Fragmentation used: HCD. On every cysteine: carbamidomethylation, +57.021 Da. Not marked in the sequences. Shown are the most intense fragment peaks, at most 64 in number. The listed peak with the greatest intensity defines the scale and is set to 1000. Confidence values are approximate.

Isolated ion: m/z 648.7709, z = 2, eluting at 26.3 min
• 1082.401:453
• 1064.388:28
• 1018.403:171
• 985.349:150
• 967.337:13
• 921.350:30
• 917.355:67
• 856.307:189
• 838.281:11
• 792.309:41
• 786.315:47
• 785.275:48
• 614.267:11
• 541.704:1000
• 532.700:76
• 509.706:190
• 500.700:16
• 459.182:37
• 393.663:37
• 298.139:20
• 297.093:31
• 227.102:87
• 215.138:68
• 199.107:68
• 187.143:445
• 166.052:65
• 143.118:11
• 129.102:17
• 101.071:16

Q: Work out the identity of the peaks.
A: 166.05 (y1) | 297.09 (y2) | 785.28 (y6) | 856.31 (y7) | 985.35 (y8) | 1082.40 (y9) | 541.70 (y9^2+) | 215.14 (b2) | 792.31 (y7-CH4SO) | 921.35 (y8-CH4SO) | 967.34 (y8-H2O) | 1018.40 (y9-CH4SO) | 1064.39 (y9-H2O) | 509.71 (y9-CH4SO^2+) | 532.70 (y9-H2O^2+) | 187.14 (a2) | 199.11 (PE-CO internal) | 227.10 (PE internal) | 298.14 (PEA internal) | 614.27 (PEACR internal)

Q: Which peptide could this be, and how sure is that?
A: TIPEACRGDMM(ox)
Match confidence: 0.85
Next best: TIPEACRGDM(ox)M [0.15]
Same sequence; the site is what is uncertain.

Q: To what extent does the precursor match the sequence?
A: theoretical_mz=648.7727; error=-2.8 ppm.

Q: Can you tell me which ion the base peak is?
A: m/z 541.704 is identified as y9^2+, representing the last 9 residues (PEACRGDMM), charge 2+.

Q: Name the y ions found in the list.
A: y1, y2, y6, y7, y8 and y9.

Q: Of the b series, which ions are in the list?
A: b2.